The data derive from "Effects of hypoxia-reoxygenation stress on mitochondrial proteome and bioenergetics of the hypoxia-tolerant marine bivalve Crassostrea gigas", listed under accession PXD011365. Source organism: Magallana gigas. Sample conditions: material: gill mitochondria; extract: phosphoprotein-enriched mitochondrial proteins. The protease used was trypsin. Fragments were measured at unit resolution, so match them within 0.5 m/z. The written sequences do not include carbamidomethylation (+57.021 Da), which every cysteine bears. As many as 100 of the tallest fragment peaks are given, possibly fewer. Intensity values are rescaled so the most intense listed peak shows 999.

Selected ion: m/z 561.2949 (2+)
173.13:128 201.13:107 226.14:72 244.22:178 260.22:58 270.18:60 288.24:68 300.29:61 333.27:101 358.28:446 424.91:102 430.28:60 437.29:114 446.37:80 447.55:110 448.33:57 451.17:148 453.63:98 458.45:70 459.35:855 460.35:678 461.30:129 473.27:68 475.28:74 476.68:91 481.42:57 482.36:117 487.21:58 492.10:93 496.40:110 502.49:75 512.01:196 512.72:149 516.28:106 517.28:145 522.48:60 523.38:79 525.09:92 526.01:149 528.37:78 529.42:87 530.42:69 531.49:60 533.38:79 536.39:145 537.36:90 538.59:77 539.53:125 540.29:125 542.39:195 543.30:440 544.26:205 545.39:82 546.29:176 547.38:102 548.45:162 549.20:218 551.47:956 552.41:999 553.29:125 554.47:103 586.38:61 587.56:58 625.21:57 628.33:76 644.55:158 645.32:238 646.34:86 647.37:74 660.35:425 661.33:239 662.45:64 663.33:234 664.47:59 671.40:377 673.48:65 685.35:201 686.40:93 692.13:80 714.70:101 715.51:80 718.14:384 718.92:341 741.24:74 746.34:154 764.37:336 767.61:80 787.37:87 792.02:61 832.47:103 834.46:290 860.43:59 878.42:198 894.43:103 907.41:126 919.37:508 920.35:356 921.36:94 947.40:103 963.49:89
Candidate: ASEYLVTNPK
Confidence in the match: 99%
PTMs: none | Chemical formula: C50H80N12O17 | Calculated mass: 1120.5764 Da | Mass error: -1.1 ppm | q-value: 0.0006 | Precursor neutral mass: 1120.575 Da
Ions assigned:
ion	m/z
prec-H2O 2+	552.41
y4	459.35
y3	358.28
y6	671.40
b7	764.37
y7	834.46
b6-H2O	645.32
b6	663.33
b8	878.42
y2	244.22
b5-H2O	546.29
b7-H2O	746.34
y9 2+	526.01
b4	451.17
y5-H2O	540.29
y8 2+	482.36
y8	963.49
b6-H2O 13C	646.34
y2-H2O	226.14
b3	288.24
b3-H2O	270.18
b6 13C	664.47
b8-H2O	860.43
a3	260.22